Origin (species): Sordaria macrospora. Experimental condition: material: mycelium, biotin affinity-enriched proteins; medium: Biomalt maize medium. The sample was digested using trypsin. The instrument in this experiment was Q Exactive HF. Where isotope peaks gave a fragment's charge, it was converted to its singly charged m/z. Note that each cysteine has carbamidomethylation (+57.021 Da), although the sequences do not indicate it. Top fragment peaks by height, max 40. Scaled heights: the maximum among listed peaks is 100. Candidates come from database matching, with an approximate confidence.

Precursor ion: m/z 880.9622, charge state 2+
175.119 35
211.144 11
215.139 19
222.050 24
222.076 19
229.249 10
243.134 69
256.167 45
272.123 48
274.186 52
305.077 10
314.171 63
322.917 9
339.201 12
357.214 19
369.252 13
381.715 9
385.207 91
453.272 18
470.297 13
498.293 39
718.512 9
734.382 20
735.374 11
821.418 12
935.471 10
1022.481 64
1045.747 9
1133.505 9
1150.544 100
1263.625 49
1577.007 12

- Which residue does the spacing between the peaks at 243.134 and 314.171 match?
  The peaks are 71.037 apart, matching alanine (A) with residue mass 71.037.

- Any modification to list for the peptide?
  No reportable modification.

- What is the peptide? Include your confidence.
  IEAALIQSNSPYAEVR - 99%

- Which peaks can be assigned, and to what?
  y10	1150.544
b4	385.207
b2	243.134
y9	1022.481
b3	314.171
y2	274.186
y11	1263.625
internal EAA	272.123
internal AAL	256.167
b5	498.293
y1	175.119
y6	734.382
a2	215.139
a4	357.214
a5	470.297
internal AALI	369.252
y7	821.418
y8	935.471
y10-17	1133.505